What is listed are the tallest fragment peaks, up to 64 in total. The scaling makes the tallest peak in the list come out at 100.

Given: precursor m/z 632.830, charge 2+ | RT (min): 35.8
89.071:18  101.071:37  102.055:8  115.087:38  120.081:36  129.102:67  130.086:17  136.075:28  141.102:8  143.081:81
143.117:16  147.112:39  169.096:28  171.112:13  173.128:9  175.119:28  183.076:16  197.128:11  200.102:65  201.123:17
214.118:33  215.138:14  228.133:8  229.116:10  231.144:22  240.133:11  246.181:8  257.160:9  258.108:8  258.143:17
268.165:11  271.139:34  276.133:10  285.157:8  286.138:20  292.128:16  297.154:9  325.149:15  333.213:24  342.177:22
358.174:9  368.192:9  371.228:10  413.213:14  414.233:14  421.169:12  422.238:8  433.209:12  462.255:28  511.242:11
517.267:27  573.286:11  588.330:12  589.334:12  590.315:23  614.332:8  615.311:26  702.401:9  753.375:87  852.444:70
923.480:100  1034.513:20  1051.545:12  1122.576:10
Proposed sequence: AAAQAVYQESVK [99%]
Molecular formula: C55H89N15O19 | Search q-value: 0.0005 | Residues whose order the peaks leave open: none
Peak labels:
89.071:18[?]  101.071:37[Q immonium]  102.055:8[E immonium]  115.087:38[a2]  120.081:36[?]  129.102:67[y1-H2O]  130.086:17[y1-NH3]  136.075:28[Y immonium]  141.102:8[?]  143.081:81[b2]
143.117:16[int(AV-CO)]  147.112:39[y1]  169.096:28[?]  171.112:13[int(AV)]  173.128:9[?]  175.119:28[?]  183.076:16[?]  197.128:11[?]  200.102:65[int(AQ)]  201.123:17[?]
214.118:33[b3]  215.138:14[?]  228.133:8[?]  229.116:10[?]  231.144:22[?]  240.133:11[?]  246.181:8[y2]  257.160:9[?]  258.108:8[int(QE)]  258.143:17[?]
268.165:11[?]  271.139:34[int(AAQ)]  276.133:10[?]  285.157:8[?]  286.138:20[?]  292.128:16[int(YQ)]  297.154:9[?]  325.149:15[b4-NH3]  333.213:24[y3]  342.177:22[b4]
358.174:9[?]  368.192:9[?]  371.228:10[?]  413.213:14[b5]  414.233:14[?]  421.169:12[int(YQE)]  422.238:8[?]  433.209:12[?]  462.255:28[y4]  511.242:11[?]
517.267:27[y9-H2O++]  573.286:11[y5-NH3]  588.330:12[?]  589.334:12[?]  590.315:23[y5]  614.332:8[?]  615.311:26[?]  702.401:9[?]  753.375:87[y6]  852.444:70[y7]
923.480:100[y8]  1034.513:20[y9-NH3]  1051.545:12[y9]  1122.576:10[y10]

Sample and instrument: The proteins were cleaved with trypsin. MS instrument: Q Exactive Plus | fragmentation: HCD.